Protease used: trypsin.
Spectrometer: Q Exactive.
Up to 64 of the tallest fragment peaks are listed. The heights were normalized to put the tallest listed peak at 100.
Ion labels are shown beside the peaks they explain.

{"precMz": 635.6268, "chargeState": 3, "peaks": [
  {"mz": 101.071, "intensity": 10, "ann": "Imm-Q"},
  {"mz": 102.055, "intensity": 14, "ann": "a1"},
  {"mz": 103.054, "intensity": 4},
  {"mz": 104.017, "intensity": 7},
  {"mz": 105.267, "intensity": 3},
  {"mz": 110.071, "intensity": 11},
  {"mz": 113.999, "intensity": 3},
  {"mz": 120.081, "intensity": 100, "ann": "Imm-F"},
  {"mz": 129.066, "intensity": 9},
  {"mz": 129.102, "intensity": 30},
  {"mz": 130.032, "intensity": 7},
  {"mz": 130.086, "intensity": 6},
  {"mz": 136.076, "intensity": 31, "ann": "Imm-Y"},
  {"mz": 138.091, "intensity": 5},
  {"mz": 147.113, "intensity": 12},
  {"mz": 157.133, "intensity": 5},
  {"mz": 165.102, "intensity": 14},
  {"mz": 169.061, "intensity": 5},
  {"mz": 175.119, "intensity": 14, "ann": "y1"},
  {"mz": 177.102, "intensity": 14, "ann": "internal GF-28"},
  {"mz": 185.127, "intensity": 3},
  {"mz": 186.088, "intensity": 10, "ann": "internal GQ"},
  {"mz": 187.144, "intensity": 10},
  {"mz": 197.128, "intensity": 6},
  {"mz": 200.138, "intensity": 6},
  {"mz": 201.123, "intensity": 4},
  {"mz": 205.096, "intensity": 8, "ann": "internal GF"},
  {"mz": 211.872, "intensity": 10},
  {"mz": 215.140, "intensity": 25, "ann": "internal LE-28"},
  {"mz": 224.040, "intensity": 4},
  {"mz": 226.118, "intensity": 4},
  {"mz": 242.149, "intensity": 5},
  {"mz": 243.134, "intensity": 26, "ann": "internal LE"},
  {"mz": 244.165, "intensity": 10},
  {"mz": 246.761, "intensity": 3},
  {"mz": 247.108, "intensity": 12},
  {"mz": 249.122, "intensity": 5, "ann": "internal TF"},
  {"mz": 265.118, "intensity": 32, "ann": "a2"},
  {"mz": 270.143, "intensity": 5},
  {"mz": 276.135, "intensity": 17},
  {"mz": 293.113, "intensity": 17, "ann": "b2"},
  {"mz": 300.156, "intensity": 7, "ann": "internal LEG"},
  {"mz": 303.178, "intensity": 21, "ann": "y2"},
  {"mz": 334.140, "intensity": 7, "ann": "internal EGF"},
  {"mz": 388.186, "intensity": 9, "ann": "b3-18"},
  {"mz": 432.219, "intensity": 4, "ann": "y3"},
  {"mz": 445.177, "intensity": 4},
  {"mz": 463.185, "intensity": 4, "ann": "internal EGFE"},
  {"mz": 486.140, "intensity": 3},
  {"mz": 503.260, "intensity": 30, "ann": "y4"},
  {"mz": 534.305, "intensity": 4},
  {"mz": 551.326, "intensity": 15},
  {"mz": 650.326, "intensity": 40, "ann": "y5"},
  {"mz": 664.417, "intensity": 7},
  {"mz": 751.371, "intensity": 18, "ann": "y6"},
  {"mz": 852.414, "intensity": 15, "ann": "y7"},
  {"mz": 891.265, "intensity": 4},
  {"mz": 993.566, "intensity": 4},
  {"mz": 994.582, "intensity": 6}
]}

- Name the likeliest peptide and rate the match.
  {"EYLEGFEGQTTFAEQR": "confident, 99%"}

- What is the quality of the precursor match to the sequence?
  The theoretical value, m/z 635.6269, yields a relative error of -0.1 ppm.

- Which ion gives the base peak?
  The ion Imm-F accounts for m/z 120.081: the immonium ion of phenylalanine.